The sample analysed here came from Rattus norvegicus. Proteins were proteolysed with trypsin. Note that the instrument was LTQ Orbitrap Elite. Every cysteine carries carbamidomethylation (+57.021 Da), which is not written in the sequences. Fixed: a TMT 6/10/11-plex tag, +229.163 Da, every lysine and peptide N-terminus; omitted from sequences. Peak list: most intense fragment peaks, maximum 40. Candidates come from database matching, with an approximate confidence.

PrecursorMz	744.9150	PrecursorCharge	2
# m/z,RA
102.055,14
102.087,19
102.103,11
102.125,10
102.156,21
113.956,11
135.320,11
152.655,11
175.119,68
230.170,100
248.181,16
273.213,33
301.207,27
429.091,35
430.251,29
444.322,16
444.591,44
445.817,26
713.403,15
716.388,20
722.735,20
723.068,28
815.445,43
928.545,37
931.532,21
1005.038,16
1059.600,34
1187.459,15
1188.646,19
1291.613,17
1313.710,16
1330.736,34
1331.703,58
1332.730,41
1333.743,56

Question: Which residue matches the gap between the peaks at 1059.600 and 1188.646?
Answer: A difference of 129.046 is observed; it matches glutamate (E), residue mass 129.043.

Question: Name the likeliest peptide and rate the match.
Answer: AEQGTVLIGSER
ID confidence: confident

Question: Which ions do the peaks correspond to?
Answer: 102.055 = E immonium, 175.119 = y1, 273.213 = a1, 301.207 = b1, 430.251 = b2, 716.388 = b5, 815.445 = b6, 928.545 = b7, 931.532 = y9, 1059.600 = y10, 1188.646 = y11